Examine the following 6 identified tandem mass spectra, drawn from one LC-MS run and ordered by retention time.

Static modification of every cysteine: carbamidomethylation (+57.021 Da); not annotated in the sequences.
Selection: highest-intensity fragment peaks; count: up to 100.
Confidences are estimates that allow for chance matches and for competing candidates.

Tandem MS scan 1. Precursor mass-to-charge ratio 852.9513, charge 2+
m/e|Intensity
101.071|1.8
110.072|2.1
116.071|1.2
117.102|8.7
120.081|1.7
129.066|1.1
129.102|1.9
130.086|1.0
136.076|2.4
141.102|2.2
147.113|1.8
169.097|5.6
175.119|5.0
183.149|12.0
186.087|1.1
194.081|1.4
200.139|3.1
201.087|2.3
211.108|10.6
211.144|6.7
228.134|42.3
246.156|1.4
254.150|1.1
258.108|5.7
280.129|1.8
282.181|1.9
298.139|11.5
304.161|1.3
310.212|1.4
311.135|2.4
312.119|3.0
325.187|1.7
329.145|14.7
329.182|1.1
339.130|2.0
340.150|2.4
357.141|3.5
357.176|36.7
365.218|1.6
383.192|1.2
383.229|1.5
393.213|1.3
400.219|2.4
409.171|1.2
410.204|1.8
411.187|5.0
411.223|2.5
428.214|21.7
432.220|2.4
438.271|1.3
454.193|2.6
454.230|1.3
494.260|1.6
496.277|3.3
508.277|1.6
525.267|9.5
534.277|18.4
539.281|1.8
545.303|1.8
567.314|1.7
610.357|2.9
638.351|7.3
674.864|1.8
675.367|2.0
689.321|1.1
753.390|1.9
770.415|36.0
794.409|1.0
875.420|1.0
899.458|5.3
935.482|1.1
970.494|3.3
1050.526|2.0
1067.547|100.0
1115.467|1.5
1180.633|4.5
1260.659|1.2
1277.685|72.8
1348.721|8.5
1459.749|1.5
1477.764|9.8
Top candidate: VQEAPIPAEPGALQER, probability 99%
Mass error: +2.2 ppm
Precursor neutral mass: 1703.888 Da
Residues the ladder does not order: V1-Q2, P10-A12
Marked peaks: 101.071 -> Q immonium, 129.066 -> internal GA, 141.102 -> internal AP-CO, 169.097 -> internal AP, 175.119 -> y1, 183.149 -> internal PI-CO, 200.139 -> a2, 201.087 -> internal EA, 211.108 -> b2-NH3, 211.144 -> internal PI, 228.134 -> b2, 258.108 -> internal QE, 280.129 -> internal EAP-H2O, 282.181 -> internal API, 298.139 -> internal EAP, 304.161 -> y2, 311.135 -> internal QEA-H2O, 329.145 -> internal QEA, 329.182 -> a3, 340.150 -> b3-NH3, 357.176 -> b3, 400.219 -> a4, 410.204 -> b4-H2O, 411.187 -> b4-NH3, 411.223 -> internal EAPI, 428.214 -> b4, 432.220 -> y3, 508.277 -> internal PIPAE, 525.267 -> b5, 534.277 -> y10++, 545.303 -> y4, 610.357 -> a6, 638.351 -> b6, 674.864 -> y13++, 675.367 -> y13++ isotope, 753.390 -> y7-NH3, 770.415 -> y7, 794.409 -> y15-H2O++, 899.458 -> y8, 935.482 -> b9, 970.494 -> y9, 1050.526 -> y10-NH3, 1067.547 -> y10, 1180.633 -> y11, 1260.659 -> y12-NH3, 1277.685 -> y12, 1348.721 -> y13, 1459.749 -> y14-H2O, 1477.764 -> y14

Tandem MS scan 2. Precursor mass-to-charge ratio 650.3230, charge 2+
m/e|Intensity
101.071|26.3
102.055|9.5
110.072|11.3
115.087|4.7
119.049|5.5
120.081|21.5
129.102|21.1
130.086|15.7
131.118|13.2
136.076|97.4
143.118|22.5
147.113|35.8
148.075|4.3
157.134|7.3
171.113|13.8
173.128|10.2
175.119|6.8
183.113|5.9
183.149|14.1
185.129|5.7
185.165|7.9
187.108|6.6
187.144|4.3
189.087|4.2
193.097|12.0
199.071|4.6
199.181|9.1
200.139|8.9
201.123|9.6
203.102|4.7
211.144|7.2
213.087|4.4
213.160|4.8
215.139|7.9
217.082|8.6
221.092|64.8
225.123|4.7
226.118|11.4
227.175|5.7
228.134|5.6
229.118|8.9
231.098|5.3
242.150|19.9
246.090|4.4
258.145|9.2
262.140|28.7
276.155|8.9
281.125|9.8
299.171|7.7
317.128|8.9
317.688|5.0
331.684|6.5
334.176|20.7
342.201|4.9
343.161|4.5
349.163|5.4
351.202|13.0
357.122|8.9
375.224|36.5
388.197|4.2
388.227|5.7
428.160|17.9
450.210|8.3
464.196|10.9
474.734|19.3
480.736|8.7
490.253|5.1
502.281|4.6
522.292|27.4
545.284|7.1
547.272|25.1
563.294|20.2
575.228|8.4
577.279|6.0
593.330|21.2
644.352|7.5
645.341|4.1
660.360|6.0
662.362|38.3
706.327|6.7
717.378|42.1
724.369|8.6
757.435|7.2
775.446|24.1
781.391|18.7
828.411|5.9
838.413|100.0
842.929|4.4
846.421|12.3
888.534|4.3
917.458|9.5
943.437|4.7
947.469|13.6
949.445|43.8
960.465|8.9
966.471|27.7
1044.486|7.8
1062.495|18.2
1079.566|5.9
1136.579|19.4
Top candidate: YGLQGGMAFLDK, probability 99%
Mass error: -1.1 ppm
Precursor neutral mass: 1298.631 Da
Residues the ladder does not order: none
Marked peaks: 101.071 -> Q immonium, 120.081 -> F immonium, 129.102 -> y1-H2O, 130.086 -> y1-NH3, 136.076 -> Y immonium, 143.118 -> internal GL-CO, 147.113 -> y1, 171.113 -> internal GL, 193.097 -> a2, 201.123 -> internal LD-CO, 221.092 -> b2, 229.118 -> internal LD, 242.150 -> internal LQ, 246.090 -> internal GGM, 262.140 -> y2, 299.171 -> internal GLQ, 317.128 -> internal GGMA, 334.176 -> b3, 375.224 -> y3, 474.734 -> y9-H2O++, 522.292 -> y4, 593.330 -> y5, 724.369 -> y6, 781.391 -> y7, 838.413 -> y8, 949.445 -> y9-NH3, 966.471 -> y9, 1136.579 -> y11

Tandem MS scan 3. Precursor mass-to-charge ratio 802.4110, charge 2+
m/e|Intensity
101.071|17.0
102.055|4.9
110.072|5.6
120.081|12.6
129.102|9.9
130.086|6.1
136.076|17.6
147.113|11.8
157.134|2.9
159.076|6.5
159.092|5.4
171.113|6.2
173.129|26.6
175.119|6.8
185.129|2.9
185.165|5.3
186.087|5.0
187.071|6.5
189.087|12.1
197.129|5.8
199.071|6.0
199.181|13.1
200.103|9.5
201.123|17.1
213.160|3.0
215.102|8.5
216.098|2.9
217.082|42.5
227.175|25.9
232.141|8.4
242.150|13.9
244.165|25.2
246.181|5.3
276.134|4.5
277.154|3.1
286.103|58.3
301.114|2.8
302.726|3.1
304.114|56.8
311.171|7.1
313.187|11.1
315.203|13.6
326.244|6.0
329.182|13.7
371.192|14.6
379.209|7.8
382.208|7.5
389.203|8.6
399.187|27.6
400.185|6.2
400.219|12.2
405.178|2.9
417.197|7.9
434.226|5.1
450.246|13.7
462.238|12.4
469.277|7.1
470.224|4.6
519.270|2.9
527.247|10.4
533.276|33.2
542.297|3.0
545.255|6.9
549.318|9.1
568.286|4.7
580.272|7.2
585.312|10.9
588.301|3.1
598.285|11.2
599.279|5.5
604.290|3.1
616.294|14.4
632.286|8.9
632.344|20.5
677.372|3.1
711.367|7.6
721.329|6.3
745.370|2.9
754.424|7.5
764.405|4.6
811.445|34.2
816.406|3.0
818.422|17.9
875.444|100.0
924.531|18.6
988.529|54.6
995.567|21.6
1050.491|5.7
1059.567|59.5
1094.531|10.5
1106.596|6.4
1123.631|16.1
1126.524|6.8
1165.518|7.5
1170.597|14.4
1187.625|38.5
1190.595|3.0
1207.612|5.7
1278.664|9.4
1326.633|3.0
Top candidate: SESIQALGWVAM[+15.9949]APK, probability 99%
Mass error: -0.1 ppm
Precursor neutral mass: 1602.807 Da
Residues the ladder does not order: S1-E2
Marked peaks: 101.071 -> Q immonium, 102.055 -> E immonium, 129.102 -> y1-H2O, 130.086 -> y1-NH3, 147.113 -> y1, 157.134 -> internal AL-CO, 159.092 -> W immonium, 171.113 -> internal LG, 173.129 -> internal SI-CO, 185.129 -> internal AL, 189.087 -> a2, 199.071 -> b2-H2O, 200.103 -> internal QA, 201.123 -> internal SI, 217.082 -> b2, 242.150 -> internal IQ, 244.165 -> y2, 286.103 -> b3-H2O, 304.114 -> b3, 311.171 -> internal SIQ-H2O, 313.187 -> internal IQA, 315.203 -> y3, 329.182 -> internal SIQ, 389.203 -> a4, 399.187 -> b4-H2O, 400.219 -> internal SIQA, 417.197 -> b4, 462.238 -> y4, 469.277 -> y5-CH4SO, 527.247 -> b5-H2O, 533.276 -> y5, 545.255 -> b5, 588.301 -> a6, 598.285 -> b6-H2O, 616.294 -> b6, 632.344 -> y6, 711.367 -> b7-H2O, 754.424 -> y7-CH4SO, 811.445 -> y8-CH4SO, 818.422 -> y7, 875.444 -> y8, 924.531 -> y9-CH4SO, 988.529 -> y9, 995.567 -> y10-CH4SO, 1059.567 -> y10, 1123.631 -> y11-CH4SO, 1170.597 -> y11-NH3, 1187.625 -> y11

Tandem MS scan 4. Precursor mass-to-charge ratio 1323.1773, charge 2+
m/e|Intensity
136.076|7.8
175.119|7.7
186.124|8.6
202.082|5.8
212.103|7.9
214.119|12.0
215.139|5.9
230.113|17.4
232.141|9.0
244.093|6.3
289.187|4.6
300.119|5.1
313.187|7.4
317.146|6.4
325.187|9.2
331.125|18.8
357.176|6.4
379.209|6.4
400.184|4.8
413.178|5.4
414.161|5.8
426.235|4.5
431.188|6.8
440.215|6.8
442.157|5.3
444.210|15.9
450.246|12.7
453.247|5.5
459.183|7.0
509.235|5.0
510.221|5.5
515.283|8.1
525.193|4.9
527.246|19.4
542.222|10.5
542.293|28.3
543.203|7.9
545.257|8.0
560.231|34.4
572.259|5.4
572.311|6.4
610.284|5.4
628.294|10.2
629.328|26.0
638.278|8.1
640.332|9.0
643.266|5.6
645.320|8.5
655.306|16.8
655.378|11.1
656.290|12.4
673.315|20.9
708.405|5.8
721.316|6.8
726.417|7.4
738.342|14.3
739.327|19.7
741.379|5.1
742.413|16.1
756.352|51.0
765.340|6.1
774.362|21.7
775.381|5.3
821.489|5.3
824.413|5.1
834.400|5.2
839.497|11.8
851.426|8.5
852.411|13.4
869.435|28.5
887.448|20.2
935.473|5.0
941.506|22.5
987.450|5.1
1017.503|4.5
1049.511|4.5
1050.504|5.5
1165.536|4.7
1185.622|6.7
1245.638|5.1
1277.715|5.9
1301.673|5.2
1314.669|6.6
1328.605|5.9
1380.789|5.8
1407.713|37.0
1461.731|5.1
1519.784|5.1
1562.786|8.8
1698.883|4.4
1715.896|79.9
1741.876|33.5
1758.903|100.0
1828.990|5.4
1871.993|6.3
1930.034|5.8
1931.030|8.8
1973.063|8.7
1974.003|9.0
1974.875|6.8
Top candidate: TQSNEITIPVTFESRAQ[+0.9840]LGGPEAAK, probability 85% / TQSNEITIPVTFESR[+0.9840]AQLGGPEAAK, probability 10%
Same sequence; the site is what is uncertain.
Mass error: +2.1 ppm
Precursor neutral mass: 2644.340 Da
Residues the ladder does not order: T1-Q2, P9-V10, S14-Q17, P21-E22, A23-K25
Marked peaks (best match): 202.082 -> internal SN, 212.103 -> b2-H2O, 215.139 -> internal IT, 230.113 -> b2, 244.093 -> internal NE, 289.187 -> y3, 300.119 -> b3-NH3, 317.146 -> b3, 325.187 -> internal LGGP, 331.125 -> internal SNE, 357.176 -> internal NEI, 413.178 -> b4-H2O, 414.161 -> b4-NH3, 431.188 -> b4, 444.210 -> internal SNEI, 459.183 -> internal QSNE, 515.283 -> y5, 542.222 -> b5-H2O, 543.203 -> b5-NH3, 560.231 -> b5, 629.328 -> y7, 645.320 -> a6, 655.306 -> b6-H2O, 656.290 -> b6-NH3, 673.315 -> b6, 742.413 -> y8, 756.352 -> b7-H2O, 774.362 -> b7, 869.435 -> b8-H2O, 887.448 -> b8, 1185.622 -> y12, 1314.669 -> y13, 1461.731 -> y14, 1562.786 -> y15, 1741.876 -> y17-NH3, 1758.903 -> y17, 1871.993 -> y18

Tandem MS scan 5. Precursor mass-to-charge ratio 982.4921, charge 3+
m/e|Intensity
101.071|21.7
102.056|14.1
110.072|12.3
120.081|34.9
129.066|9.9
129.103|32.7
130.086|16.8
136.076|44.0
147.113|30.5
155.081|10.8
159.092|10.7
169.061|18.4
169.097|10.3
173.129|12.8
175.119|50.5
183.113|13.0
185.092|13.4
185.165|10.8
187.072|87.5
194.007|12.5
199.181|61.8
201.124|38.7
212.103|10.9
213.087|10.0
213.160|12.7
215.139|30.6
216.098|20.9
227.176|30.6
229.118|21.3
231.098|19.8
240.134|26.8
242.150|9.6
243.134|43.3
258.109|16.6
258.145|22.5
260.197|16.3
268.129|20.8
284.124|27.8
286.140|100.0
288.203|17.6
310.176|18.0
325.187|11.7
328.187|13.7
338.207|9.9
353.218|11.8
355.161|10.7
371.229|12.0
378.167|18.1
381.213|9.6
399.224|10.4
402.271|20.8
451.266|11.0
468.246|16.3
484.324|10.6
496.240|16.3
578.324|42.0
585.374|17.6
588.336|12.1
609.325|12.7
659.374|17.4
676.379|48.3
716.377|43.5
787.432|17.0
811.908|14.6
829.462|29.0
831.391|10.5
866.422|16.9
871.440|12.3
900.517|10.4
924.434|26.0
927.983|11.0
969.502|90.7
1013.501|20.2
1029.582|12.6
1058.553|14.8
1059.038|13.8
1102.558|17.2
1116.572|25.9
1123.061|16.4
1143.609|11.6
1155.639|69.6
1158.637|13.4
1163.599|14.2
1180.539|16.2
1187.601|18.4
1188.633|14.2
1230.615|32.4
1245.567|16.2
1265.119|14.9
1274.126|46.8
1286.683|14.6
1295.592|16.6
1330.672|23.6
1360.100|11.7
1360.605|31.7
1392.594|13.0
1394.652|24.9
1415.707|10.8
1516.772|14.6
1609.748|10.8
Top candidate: EGVLSSQEYVLSHTEMPGTLQAADAAIK, probability 99%
Mass error: +1.9 ppm
Precursor neutral mass: 2944.454 Da
Residues the ladder does not order: E1-G2, S6-Q7, E8-H13, T14-E15, P17-T19, A23-D24
Marked peaks: 101.071 -> Q immonium, 102.056 -> a1, 110.072 -> H immonium, 129.103 -> y1-H2O, 130.086 -> y1-NH3, 136.076 -> Y immonium, 147.113 -> y1, 169.061 -> b2-H2O, 187.072 -> b2, 258.109 -> internal AAD, 258.145 -> a3, 260.197 -> y2, 268.129 -> b3-H2O, 286.140 -> b3, 371.229 -> a4, 381.213 -> b4-H2O, 399.224 -> b4, 402.271 -> y4, 468.246 -> b5-H2O, 578.324 -> y12++, 588.336 -> y6, 659.374 -> y7, 787.432 -> y8, 900.517 -> y9, 1123.061 -> y21++, 1155.639 -> y12, 1187.601 -> b11-H2O, 1230.615 -> y23++, 1265.119 -> y24-H2O++, 1274.126 -> y24++, 1286.683 -> y13, 1330.672 -> y25++, 1516.772 -> y15

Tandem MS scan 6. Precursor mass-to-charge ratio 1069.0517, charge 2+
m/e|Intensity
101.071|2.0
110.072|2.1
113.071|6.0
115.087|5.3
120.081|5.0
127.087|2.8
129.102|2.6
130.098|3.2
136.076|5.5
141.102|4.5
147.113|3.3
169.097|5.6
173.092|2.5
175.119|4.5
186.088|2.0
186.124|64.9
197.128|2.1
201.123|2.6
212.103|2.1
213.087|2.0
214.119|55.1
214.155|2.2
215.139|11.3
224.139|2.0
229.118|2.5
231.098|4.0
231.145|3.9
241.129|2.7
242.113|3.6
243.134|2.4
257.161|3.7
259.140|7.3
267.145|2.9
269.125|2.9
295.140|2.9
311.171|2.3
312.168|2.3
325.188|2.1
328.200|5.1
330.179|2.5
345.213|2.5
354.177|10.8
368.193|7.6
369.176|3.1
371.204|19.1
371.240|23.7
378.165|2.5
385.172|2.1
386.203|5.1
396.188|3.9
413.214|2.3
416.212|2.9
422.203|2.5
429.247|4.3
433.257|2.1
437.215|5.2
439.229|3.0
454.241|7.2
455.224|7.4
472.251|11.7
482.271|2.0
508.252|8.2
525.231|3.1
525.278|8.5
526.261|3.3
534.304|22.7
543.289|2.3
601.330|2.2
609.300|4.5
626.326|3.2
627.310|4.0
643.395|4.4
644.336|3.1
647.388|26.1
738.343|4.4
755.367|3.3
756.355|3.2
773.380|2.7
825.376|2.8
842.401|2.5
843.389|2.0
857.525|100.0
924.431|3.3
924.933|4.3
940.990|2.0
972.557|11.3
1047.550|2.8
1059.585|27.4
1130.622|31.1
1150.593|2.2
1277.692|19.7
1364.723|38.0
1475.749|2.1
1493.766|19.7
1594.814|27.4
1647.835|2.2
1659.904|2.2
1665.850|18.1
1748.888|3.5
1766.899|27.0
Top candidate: NVR[+0.9840]TATESFASDPILYRPV, probability 99%
Mass error: +1.7 ppm
Precursor neutral mass: 2136.089 Da
Residues the ladder does not order: N1-V2, P13-I14, P18-V19
Marked peaks: 120.081 -> F immonium, 136.076 -> Y immonium, 173.092 -> internal TA, 186.124 -> a2, 197.128 -> y2-H2O, 213.087 -> internal DP, 214.119 -> b2, 215.139 -> y2, 231.098 -> internal TE, 231.145 -> internal R[+0.9840]T-CO, 241.129 -> internal R[+0.9840]T-H2O, 257.161 -> internal VR[+0.9840], 259.140 -> internal R[+0.9840]T, 312.168 -> internal R[+0.9840]TA-H2O, 330.179 -> internal R[+0.9840]TA, 354.177 -> b3-NH3, 371.204 -> b3, 371.240 -> y3, 429.247 -> internal VR[+0.9840]TA, 433.257 -> internal LYR, 454.241 -> b4-H2O, 455.224 -> b4-NH3, 472.251 -> b4, 525.278 -> b5-H2O, 526.261 -> b5-NH3, 534.304 -> y4, 543.289 -> b5, 626.326 -> b6-H2O, 627.310 -> b6-NH3, 643.395 -> internal PILYR, 644.336 -> b6, 647.388 -> y5, 755.367 -> b7-H2O, 756.355 -> b7-NH3, 773.380 -> b7, 842.401 -> b8-H2O, 843.389 -> b8-NH3, 857.525 -> y7, 972.557 -> y8, 1059.585 -> y9, 1130.622 -> y10, 1277.692 -> y11, 1364.723 -> y12, 1475.749 -> y13-H2O, 1493.766 -> y13, 1594.814 -> y14, 1647.835 -> y15-H2O, 1665.850 -> y15, 1748.888 -> y16-H2O, 1766.899 -> y16

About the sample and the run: The sample was sourced from Homo sapiens. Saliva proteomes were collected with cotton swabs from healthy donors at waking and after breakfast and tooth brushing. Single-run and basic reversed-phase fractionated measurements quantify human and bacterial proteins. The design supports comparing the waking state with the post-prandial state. Sample conditions: material: saliva; clinical group: healthy; fraction: 8. Fragmentation technique: HCD.